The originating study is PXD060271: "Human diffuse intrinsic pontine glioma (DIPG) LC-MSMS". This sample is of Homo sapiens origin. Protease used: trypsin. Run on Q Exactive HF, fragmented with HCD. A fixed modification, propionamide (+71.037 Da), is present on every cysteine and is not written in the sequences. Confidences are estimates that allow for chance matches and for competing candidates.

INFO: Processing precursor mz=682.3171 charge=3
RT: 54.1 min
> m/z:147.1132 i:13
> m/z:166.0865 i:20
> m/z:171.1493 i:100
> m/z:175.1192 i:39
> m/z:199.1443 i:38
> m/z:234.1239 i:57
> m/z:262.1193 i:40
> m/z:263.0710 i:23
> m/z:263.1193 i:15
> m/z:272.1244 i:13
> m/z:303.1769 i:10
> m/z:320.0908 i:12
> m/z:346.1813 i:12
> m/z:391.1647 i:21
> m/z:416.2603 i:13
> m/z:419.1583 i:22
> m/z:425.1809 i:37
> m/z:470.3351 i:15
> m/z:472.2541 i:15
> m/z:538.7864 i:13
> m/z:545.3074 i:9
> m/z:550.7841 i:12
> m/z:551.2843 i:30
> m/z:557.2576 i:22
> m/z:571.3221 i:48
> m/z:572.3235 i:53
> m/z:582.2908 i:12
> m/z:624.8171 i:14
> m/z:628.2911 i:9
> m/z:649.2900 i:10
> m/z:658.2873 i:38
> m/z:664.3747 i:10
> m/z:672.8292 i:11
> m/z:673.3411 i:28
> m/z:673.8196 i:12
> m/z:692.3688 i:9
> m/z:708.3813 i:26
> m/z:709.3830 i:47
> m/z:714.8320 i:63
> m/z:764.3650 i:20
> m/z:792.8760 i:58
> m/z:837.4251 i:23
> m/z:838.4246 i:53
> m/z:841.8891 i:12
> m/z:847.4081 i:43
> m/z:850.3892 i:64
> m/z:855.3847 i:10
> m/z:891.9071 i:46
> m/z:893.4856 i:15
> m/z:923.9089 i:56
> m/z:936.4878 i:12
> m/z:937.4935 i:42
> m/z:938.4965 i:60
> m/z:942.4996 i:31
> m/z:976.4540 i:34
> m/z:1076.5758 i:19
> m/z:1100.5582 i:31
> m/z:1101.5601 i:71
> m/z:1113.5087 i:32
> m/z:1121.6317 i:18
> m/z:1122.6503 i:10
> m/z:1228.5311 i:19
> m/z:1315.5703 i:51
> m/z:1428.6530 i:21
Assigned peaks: 171.15 [a2] | 175.12 [y1] | 199.14 [b2] | 263.07 [int. M(+15.99)D] | 272.12 [int. DGV] | 303.18 [y2] | 320.09 [int. M(+15.99)DG] | 346.18 [b3] | 416.26 [y3] | 419.16 [int. VM(+15.99)DG] | 545.31 [y4] | 557.26 [y8^2] | 649.29 [y10-18^2] | 658.29 [y10^2] | 714.83 [y11^2] | 764.37 [y12^2] | 792.88 [y13^2] | 847.41 [y6] | 850.39 [y14^2] | 891.91 [y15-64^2] | 923.91 [y15^2] | 976.45 [y7] | 1113.51 [y8] | 1228.53 [y9] | 1315.57 [y10] | 1428.65 [y11]
Rank 1: VVM(+15.99)DGVISDHECQELQR
Estimated confidence: secure
Not ruled out: -
Molecular formula: C83H137N25O31S2
Error: -2.9 ppm
Bond coverage: 14 of 16
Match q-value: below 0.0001
Taxon: Homo sapiens
Precursor neutral mass: 2043.929 Da
Order not shown by the fragments: C12-Q13